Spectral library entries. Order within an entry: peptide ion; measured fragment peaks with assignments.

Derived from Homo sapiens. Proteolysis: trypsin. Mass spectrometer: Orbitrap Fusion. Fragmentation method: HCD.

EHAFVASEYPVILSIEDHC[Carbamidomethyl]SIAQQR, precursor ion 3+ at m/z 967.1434
[234.146, 223]
[249.100, 412] b2-H2O
[267.111, 755] b2
[310.214, 218] internal-PVI
[320.137, 226] b3-H2O
[338.148, 687] b3
[383.194, 282]
[467.205, 335] b4-H2O
[485.212, 333] b4
[566.269, 223] b10^2
[584.285, 370] b5
[655.317, 296] b6
[780.887, 387]
[808.410, 281]
[821.447, 310]
[822.431, 215]
[837.445, 273]
[862.426, 229] y7
[923.416, 229]
[933.485, 609] y16^2
[934.513, 539]
[935.537, 257]
[949.488, 206]
[958.440, 274]
[971.455, 203]
[985.537, 316]
[999.483, 365] y8
[1015.012, 286] y17^2
[1021.041, 222]
[1032.510, 243]
[1034.467, 224] b9
[1097.589, 281]
[1099.525, 364] b19^2
[1114.514, 321] y9
[1122.593, 302]
[1123.061, 342] y19^2
[1123.562, 669] y19^2 isotope
[1124.032, 272]
[1131.564, 209]
[1158.576, 680] y20^2
[1208.102, 204] y21^2
[1208.611, 405] y21^2 isotope
[1209.097, 242]
[1212.142, 298]
[1214.573, 205]
[1227.577, 252]
[1235.655, 243]
[1243.556, 482] y10
[1281.626, 362] y22^2
[1282.145, 438]
[1317.156, 213] y23^2
[1327.619, 227]
[1356.629, 274] y11
[1425.659, 209] y12-H2O
[1426.655, 213] y12-NH3
[1443.672, 884] y12
[1453.667, 396]
[1556.757, 492] y13
[1560.772, 853]
[1561.768, 999]
[1564.745, 208]
[1669.825, 232] y14
[1865.980, 472] y16
[1866.949, 474]
Confidence: 99%

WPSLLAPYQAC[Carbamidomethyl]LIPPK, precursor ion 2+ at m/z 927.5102
[129.103, 101] y1-H2O
[130.066, 58]
[133.077, 716]
[136.076, 86] immonium Y
[147.113, 58] y1
[159.091, 115] immonium W
[170.061, 66]
[175.120, 101]
[239.118, 58]
[244.167, 154] y2
[262.121, 61]
[280.167, 78] internal-PSL-H2O
[284.140, 72] b2
[298.177, 109] internal-PSL
[341.220, 999] y3
[371.172, 87] b3
[389.181, 80] internal-PYQ
[411.261, 103] internal-PSLL
[460.223, 74] internal-APYQ
[466.248, 55] b4-H2O
[482.303, 120] internal-PSLLA
[552.322, 53]
[620.248, 56]
[668.379, 113] b6
[733.337, 205] internal-PYQAC[Carbamidomethyl]L
[758.421, 305]
[760.415, 66]
[779.379, 59]
[804.371, 64]
[842.402, 67]
[845.459, 184]
[846.431, 383]
[878.434, 68]
[883.401, 81]
[917.464, 132]
[932.484, 437]
[977.474, 53]
[1045.569, 421]
[1057.534, 107]
[1068.530, 54]
[1069.524, 91]
[1141.596, 54]
[1173.651, 67]
[1174.657, 100]
[1185.671, 233]
[1186.642, 724] y10
[1193.626, 61]
[1194.152, 56]
[1197.620, 71]
[1219.565, 54]
[1257.678, 191] y11
[1259.650, 54]
[1298.745, 78]
[1299.705, 165]
[1300.673, 90]
[1324.193, 61]
[1324.692, 122]
[1370.745, 98] y12
[1400.711, 86] b12
[1401.734, 53]
[1412.831, 61]
[1514.798, 56]
[1543.870, 65]
[1570.882, 56] y14
Confidence: 99%

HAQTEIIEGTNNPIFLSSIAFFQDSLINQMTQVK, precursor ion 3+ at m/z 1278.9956
[358.214, 107] internal-PIF
[374.245, 118] y3
[457.268, 106] internal-TEII
[475.289, 354] y4
[567.254, 175] b5
[606.331, 266] y5
[654.814, 360] b12^2
[680.339, 395] b6
[703.342, 305] b13^2
[734.391, 190] y6
[737.374, 160]
[745.887, 109]
[751.375, 167] b14-NH3^2
[759.884, 258] b14^2
[793.425, 499] b7
[813.451, 117]
[824.419, 150] b15-H2O^2
[824.906, 186] b15-NH3^2
[831.406, 110] y7-NH3
[833.419, 381] b15^2
[848.433, 999] y7
[881.454, 185] b16-NH3^2
[882.382, 149]
[889.960, 315] b16^2
[922.467, 576] b8
[959.496, 102]
[961.519, 545] y8
[979.488, 133] b9
[1074.604, 203] y9
[1080.534, 209] b10
[1161.635, 451] y10
[1194.581, 234] b11
[1256.658, 102]
[1261.652, 101]
[1270.127, 125]
[1276.661, 575] y11
[1290.616, 99] b12-H2O
[1291.601, 156] b12-NH3
[1308.625, 989] b12
[1387.700, 230] y12-NH3
[1404.721, 522] y12
[1476.779, 185]
[1501.719, 105]
[1518.765, 594] b14
[1534.776, 120] y13-NH3
[1551.793, 805] y13
[1665.834, 337] b15
[1681.860, 137]
[1698.864, 753] y14
[1752.883, 136] y15-NH3
[1769.903, 795] y15
[1771.868, 194]
[1778.918, 357] b16
[1865.965, 133] b17
[1882.994, 131] y16
[1883.944, 117]
[1970.010, 137] y17
[2048.055, 111] b19-H2O
[2049.026, 111] b19-NH3
[2057.051, 197] y18
[2066.082, 132] b19
[2067.054, 148]
[2137.132, 152]
[2138.094, 128]
Confidence: 99%

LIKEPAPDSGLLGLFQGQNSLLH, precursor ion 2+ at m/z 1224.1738
[199.182, 106] a2
[226.119, 134]
[240.135, 94] internal-SGL-H2O
[258.146, 74] internal-SGL
[269.162, 194] y2
[325.189, 109]
[355.273, 114] b3
[399.226, 93]
[426.238, 149] internal-KEPA
[466.303, 146] b4-H2O
[484.315, 630] b4
[533.311, 91]
[583.317, 114] y5
[634.310, 66]
[638.318, 81]
[652.407, 148] b6
[751.399, 81]
[768.402, 214] y7
[864.488, 92] b8
[879.440, 81] y8-NH3
[886.458, 221]
[896.464, 111] y8
[898.974, 157]
[982.525, 99] y19^2
[983.021, 278]
[1008.546, 67] b10
[1043.533, 213] y9
[1047.548, 70]
[1070.559, 67]
[1086.560, 68]
[1104.568, 95]
[1111.590, 303]
[1157.625, 65]
[1166.627, 128]
[1196.634, 67]
[1213.639, 299] y11
[1214.641, 346] y11 isotope
[1215.666, 220] precursor-NH3^2
[1234.712, 78] b12
[1235.706, 99] b12 isotope
[1326.727, 145] y12
[1327.715, 206]
[1392.694, 141]
[1405.833, 82]
[1496.808, 66]
[1497.823, 104]
[1552.889, 78]
[1583.870, 149] y15
[1584.858, 252]
[1622.799, 65]
[1680.951, 92]
[1778.913, 67] y17-NH3
[1795.974, 213]
[1796.949, 589]
[1809.976, 89]
[1867.984, 87]
[1947.019, 92] y19-NH3
[1964.062, 277]
[1965.037, 999]
[2076.096, 73]
[2094.083, 85]
[2180.209, 82]
[2293.303, 156]
[2294.170, 111]
Confidence: 99%